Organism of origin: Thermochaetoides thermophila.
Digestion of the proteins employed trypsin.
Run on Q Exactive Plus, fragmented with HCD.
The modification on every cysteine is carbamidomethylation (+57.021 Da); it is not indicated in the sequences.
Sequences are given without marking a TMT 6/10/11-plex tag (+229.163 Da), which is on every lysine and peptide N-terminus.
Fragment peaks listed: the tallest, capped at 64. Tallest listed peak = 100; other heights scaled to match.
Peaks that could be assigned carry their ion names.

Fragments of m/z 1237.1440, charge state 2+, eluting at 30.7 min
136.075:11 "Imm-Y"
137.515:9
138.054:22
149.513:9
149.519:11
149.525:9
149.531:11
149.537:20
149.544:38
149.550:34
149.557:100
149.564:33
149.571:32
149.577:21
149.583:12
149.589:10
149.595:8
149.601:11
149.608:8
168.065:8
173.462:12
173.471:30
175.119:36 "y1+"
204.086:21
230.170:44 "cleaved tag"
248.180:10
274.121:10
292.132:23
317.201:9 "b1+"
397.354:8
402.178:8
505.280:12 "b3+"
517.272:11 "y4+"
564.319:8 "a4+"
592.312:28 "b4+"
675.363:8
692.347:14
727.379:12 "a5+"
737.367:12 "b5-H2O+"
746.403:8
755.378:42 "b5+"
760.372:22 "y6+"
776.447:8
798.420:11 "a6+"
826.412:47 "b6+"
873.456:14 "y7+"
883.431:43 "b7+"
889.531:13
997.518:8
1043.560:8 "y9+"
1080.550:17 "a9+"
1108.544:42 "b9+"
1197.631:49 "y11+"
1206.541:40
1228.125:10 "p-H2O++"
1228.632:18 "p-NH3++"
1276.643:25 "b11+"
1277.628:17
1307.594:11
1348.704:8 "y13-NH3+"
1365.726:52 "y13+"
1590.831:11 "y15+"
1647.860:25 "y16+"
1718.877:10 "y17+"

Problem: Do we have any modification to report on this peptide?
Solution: Modifications to report: none.

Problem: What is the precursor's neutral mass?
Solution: Using (m/z − 1.00728) × 2, the mass is 2472.273 Da.

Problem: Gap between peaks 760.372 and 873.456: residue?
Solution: Difference 113.084, in line with leucine or isoleucine (L/I) (residue mass 113.084).

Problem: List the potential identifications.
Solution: STSSYAGPQPAPGGIIGWINDR
Conf.: strong, 90%
Competing matches: none found

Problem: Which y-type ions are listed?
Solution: y1, y4, y6, y7, y9, y11, y13, y15, y16 and y17.

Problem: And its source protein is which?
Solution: Acid phosphatase-like protein (CTHT_0038450, G0S8K9, Chaetomium thermophilum), residues 49 to 70.

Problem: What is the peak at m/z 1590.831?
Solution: What appears at m/z 1590.831 is y15+, namely the last 15 residues (PQPAPGGIIGWINDR), charge 1+.

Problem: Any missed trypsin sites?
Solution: No missed cleavages.